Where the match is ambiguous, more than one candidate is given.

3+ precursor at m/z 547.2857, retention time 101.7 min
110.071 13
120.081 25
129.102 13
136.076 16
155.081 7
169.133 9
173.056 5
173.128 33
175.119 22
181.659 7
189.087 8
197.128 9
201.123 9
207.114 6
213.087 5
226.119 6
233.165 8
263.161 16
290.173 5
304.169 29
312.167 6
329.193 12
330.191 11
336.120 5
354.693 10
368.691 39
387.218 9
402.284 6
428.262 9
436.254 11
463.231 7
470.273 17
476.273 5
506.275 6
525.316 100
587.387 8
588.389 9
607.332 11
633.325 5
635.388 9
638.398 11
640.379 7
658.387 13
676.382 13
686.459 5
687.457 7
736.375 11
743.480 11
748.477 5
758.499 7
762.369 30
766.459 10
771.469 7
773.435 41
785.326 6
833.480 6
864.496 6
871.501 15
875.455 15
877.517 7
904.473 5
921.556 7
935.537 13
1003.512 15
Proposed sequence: RIAEHEMPGLMSLR (99%)
Elemental formula: C69H118N22O20S2 | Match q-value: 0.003 | Protein match: Adenosylhomocysteinase (ahcY, P9WGV3) | Location: 37-50 | Taxon: Mycobacterium tuberculosis | Measured neutral mass: 1638.835 Da | Termini: one end was not made by the enzyme | Order taken from the database: R1-E4, G9-L10, M11-L13
Fragment matches:
- 773.44: y7
- 368.69: b6++
- 304.17: b5++
- 175.12: y1
- 470.27: b4
- 110.07: H immonium
- 676.38: y6
- 607.33: b5
- 736.38: b6
- 387.22: y7++
- 506.28: y4
- 904.47: y8

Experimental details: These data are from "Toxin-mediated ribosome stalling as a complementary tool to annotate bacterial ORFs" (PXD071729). The sample material stems from Mycobacterium tuberculosis H37Rv. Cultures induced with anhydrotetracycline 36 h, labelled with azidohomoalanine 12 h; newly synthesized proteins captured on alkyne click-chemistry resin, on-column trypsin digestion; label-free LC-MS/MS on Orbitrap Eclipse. Protease used: trypsin. The instrument used was Orbitrap Eclipse.